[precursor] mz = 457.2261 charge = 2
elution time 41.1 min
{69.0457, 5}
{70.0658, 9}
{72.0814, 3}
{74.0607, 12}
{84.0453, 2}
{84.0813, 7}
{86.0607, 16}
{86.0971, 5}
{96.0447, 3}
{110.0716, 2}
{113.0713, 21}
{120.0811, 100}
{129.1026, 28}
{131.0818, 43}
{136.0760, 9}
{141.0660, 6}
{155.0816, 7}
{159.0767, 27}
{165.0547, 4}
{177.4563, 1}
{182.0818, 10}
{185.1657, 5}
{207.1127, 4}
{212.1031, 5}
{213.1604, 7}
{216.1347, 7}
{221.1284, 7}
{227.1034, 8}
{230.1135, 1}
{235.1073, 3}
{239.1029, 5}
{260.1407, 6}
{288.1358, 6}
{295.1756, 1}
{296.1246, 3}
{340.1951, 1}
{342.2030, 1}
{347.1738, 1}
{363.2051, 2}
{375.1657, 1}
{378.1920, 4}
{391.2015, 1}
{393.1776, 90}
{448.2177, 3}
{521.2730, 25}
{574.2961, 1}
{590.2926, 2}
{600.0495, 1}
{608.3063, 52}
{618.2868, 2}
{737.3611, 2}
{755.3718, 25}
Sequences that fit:
  GTFSKPGGY, probability 99%
Mods: none
Molecular formula: C42H60N10O13
Share of listed intensity explained: 78%
Cleavages seen: 7 of 8
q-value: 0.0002
From protein: Guanylate-binding protein 2 (GBP2, P32456)
Location: 423-431
Species: Homo sapiens
Observed mass: 912.438 Da
Ion assignments:
70.0658	immonium P
74.0607	immonium T
84.0813	immonium K-NH3
120.0811	immonium F
131.0818	a2
136.0760	immonium Y
141.0660	b2-H2O
155.0816	int. PG
159.0767	b2
182.0818	y1
207.1127	int. FS-CO
212.1031	int. PGG
216.1347	int. SK
235.1073	int. FS
239.1029	y2
288.1358	b3-H2O
296.1246	y3
363.2051	int. FSK
375.1657	b4-H2O
378.1920	y7++
393.1776	b4
448.2177	prec-H2O++
521.2730	b5
590.2926	y6-H2O
608.3063	y6
737.3611	y7-H2O
755.3718	y7

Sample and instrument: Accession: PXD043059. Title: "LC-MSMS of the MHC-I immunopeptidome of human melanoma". Taxonomy: Homo sapiens. Recorded for this sample: extract: MHC class I immunoprecipitated peptides. Digestion: none; peptides measured without protease treatment. Measured on orbitrap.